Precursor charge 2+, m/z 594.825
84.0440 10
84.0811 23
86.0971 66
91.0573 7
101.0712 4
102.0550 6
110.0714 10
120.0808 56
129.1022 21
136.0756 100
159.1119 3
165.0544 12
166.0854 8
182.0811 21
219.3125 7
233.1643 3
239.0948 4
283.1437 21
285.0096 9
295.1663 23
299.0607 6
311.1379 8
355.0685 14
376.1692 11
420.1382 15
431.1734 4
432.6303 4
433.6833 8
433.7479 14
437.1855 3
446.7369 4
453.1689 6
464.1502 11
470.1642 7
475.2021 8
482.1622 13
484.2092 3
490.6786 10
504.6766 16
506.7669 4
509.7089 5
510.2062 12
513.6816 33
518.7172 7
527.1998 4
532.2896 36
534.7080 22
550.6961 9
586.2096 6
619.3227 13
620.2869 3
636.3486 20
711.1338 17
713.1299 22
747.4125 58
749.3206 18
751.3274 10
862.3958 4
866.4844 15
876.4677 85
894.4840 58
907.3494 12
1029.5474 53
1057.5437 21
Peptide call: RFLDSKFYL (good, 95%)
Mods: none | Calculated mass: 1187.6339 Da | Matched intensity: 57% | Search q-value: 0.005 | Precursor neutral mass: 1187.635 Da | Order not fixed by the main ion series: R1-D4
Peak labels:
y2	295.17
b4	532.29
b5	619.32
b6	747.41
b7	894.48
b8	1057.54
b7-H2O	876.47
a7	866.48
a8	1029.55
int FY-CO	283.14
int FY	311.14
K-NH3 immonium	84.08
L/I immonium	86.10
F immonium	120.08
Y immonium	136.08

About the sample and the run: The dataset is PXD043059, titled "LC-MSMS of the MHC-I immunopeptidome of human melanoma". The sample comes from Homo sapiens. Sample conditions: extract: MHC class I immunoprecipitated peptides. Protease: none. Note that the instrument was orbitrap.